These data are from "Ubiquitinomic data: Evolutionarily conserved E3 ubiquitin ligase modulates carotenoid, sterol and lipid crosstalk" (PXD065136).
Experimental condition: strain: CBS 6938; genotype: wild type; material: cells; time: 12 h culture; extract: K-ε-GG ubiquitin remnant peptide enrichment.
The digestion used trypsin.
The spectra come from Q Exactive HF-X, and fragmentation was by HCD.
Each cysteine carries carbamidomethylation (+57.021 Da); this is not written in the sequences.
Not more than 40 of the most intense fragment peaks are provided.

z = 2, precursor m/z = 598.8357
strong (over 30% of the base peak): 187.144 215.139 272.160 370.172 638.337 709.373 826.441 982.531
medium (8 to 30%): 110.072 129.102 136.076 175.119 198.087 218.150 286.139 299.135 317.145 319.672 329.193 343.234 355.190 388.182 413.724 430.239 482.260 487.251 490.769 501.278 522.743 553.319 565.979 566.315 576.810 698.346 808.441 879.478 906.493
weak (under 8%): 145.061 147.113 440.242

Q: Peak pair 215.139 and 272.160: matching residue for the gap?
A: A gap of 57.021 fits glycine (G), residue mass 57.021.

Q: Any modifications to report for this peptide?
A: No, none.

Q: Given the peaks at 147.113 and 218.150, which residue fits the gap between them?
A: The step is 71.037; alanine (A) has residue mass 71.037 and matches it.

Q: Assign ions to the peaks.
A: 147.113 y1; 218.150 y2; 826.441 y7; 413.724 y7++; 982.531 y9; 215.139 b2; 272.160 b3; 129.102 y1-H2O; 187.144 a2

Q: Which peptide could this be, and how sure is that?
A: TLGVPERPEAK
Chance of being right: 99%